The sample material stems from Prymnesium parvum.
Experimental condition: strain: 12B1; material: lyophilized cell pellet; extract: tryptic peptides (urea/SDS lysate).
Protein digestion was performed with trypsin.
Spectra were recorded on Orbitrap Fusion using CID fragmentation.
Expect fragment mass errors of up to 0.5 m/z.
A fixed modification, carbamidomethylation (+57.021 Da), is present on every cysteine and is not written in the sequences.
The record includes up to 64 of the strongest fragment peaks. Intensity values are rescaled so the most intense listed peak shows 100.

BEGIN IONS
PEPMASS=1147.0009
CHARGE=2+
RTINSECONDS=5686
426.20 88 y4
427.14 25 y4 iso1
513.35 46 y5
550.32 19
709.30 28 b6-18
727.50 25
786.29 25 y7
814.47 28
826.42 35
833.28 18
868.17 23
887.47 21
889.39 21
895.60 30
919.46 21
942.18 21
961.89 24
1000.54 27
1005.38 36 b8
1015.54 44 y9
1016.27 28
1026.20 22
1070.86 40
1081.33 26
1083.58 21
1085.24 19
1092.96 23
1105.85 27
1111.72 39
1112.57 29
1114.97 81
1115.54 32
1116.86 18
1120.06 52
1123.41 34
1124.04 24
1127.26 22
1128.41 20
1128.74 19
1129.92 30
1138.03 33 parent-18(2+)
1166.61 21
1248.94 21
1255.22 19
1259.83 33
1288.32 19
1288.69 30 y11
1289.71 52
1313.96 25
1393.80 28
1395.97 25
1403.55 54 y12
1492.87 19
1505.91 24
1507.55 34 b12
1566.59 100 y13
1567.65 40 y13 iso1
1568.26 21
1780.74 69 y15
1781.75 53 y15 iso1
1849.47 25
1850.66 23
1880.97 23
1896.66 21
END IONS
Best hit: M(+15.99)HIDTLYDCLNDLCSPPGR, secure, 98%
Modifications: oxidation on M1; Chemical formula: C95H149N27O33S3; Monoisotopic mass: 2291.9973 Da; Backbone bonds with an ion: 8 of 18; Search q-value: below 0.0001; Protein: Tr-type G domain-containing protein (AB1Y20_019518, A0AB34JRC3); Order not fixed by the main ion series: M1-D4, T5-L6, C9-L10, N11-D12, L13-C14, P16-R19